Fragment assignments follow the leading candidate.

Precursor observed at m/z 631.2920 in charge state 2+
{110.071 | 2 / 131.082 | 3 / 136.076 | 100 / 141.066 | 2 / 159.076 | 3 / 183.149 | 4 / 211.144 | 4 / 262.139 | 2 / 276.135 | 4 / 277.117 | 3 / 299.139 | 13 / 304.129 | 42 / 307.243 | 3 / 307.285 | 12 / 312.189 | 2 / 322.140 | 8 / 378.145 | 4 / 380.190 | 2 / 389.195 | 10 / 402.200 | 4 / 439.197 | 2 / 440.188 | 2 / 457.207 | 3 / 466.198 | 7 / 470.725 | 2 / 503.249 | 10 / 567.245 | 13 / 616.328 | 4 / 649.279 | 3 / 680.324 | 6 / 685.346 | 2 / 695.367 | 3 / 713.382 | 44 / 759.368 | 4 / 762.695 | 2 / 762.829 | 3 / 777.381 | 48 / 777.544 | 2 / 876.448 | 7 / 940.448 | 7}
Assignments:
y2: 262.139
y4: 466.198
y5: 567.245
y6: 680.324
y7: 777.381
y7^2+: 389.195
y8: 940.448
y8^2+: 470.725
b2: 159.076
b3: 322.140
y4-CH4SO: 402.200
y5-CH4SO: 503.249
y6-CH4SO: 616.328
y7-CH4SO: 713.382
y7-H2O: 759.368
y7-H2O^2+: 380.190
y8-CH4SO: 876.448
b2-H2O: 141.066
b3-H2O: 304.129
a2: 131.082
PL-CO internal: 183.149
PL internal: 211.144
PLT internal: 312.189
immonium Y: 136.076
Putative peptide: GTYYPLTGM[Oxidation]DK
Assignment confidence: firm, 99%
Modifications: oxidation on M9 | Calculated mass: 1260.5696 Da | Mass error: -0.2 ppm | Neutral mass: 1260.569 Da | Order not fixed by the main ion series: G1-T2, G8-M9, D10-K11

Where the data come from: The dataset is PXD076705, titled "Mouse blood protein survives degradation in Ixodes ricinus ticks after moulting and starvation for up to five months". Organism of origin: Ixodes ricinus. Pooled ticks were crushed in PBS with protease inhibitor, then reduced, alkylated and cleaned by SP3. Trypsin/Lys-C digest; nano C18 LC with a 66 min gradient; Q Exactive data-dependent acquisition, top 12. Proteolysis: trypsin. Instrument and fragmentation method: Q Exactive HF, HCD.